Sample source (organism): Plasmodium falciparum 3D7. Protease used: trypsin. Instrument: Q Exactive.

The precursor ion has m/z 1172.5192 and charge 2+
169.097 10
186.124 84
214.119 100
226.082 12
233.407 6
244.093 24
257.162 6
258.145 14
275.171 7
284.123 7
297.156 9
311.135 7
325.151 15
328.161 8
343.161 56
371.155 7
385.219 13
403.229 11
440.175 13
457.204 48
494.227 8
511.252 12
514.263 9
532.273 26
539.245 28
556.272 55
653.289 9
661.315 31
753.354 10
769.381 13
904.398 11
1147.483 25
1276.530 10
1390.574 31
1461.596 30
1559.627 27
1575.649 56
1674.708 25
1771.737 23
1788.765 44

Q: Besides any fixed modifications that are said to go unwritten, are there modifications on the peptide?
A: None to report.

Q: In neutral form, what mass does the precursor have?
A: Taking the proton mass 1.00728 off the m/z and then multiplying by 2 gives 2343.024 Da.

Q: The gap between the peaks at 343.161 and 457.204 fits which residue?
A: A gap of 114.043 fits asparagine (N), residue mass 114.043.

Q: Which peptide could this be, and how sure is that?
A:
#1 NVENVNVNANENENEEEQQK 0.99

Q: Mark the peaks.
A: 186.12: a2, 214.12: b2, 226.08: int EN-H2O, 244.09: int EN, 257.16: y2-H2O, 258.15: y2-NH3, 275.17: y2, 325.15: b3-H2O, 328.16: int NVN, 343.16: b3, 385.22: y3-H2O, 403.23: y3, 440.18: b4-NH3, 457.20: b4, 514.26: y4-H2O, 532.27: y4, 539.25: b5-NH3, 556.27: b5, 653.29: b6-NH3, 661.32: y5, 769.38: b7, 904.40: y7, 1147.48: y9, 1276.53: y10, 1390.57: y11, 1461.60: y12, 1575.65: y13, 1674.71: y14, 1771.74: y15-NH3, 1788.77: y15

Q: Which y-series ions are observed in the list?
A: y2, y3, y4, y5, y7, y9, y10, y11, y12, y13, y14 and y15.

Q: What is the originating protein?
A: Protein LTV1 homolog (PF3D7_0214400, O96224), residues 446 to 465.